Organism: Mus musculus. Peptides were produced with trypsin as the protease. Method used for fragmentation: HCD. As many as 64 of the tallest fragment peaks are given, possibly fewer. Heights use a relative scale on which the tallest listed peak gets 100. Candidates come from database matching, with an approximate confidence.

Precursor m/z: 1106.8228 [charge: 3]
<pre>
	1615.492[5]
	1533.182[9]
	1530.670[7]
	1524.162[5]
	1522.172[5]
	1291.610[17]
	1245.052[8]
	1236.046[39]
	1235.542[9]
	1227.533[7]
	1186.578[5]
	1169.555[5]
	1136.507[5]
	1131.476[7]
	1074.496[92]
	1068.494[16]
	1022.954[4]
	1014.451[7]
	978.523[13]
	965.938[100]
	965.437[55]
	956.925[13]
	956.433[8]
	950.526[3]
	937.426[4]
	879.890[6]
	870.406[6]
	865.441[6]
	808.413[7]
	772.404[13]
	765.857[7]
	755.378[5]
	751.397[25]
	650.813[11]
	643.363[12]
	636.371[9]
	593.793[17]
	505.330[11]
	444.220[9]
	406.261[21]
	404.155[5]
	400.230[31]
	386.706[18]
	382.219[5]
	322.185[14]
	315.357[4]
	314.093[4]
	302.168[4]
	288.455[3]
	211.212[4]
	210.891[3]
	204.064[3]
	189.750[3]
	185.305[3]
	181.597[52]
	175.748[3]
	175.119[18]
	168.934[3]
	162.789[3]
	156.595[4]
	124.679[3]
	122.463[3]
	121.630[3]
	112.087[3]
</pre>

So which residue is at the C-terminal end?
R, that is, arginine.

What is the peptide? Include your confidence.
[+304.2071]-TVMDGGLES[+79.9663]DGPNMTENGLEDESRPQR
P(correct): 99%

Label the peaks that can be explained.
m/z 175.119: y1
m/z 400.230: y3
m/z 643.363: y5
m/z 322.185: y5^2
m/z 772.404: y6
m/z 386.706: y6^2
m/z 444.220: y7^2
m/z 1186.578: y10
m/z 593.793: y10^2
m/z 650.813: y11^2
m/z 765.857: y13^2
m/z 965.437: y17^2
m/z 1022.954: y18^2
m/z 406.261: b1
m/z 505.330: b2
m/z 636.371: b3
m/z 751.397: b4
m/z 808.413: b5
m/z 865.441: b6
m/z 978.523: b7
m/z 382.219: y3-18
m/z 755.378: y6-17
m/z 870.406: y7-17
m/z 1169.555: y10-17
m/z 879.890: y15-17^2
m/z 956.433: y17-18^2
m/z 956.925: y17-17^2
m/z 1235.542: y23-98^2
m/z 1291.610: b10-98
m/z 950.526: a7
m/z 112.087: R-17 immonium
m/z 965.938: y17^2 iso1

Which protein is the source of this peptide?
FMR1 autosomal homolog 2 (Fxr2, A0A991EKZ2), residues 635 to 661.

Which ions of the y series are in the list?
y1, y3, y5, y6, y7, y10, y11, y13, y17 and y18.

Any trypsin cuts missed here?
No, none.

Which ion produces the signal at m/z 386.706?
Ion: y6^2. m/z: 386.706. Corresponds to the last 6 residues (ESRPQR), charge 2+.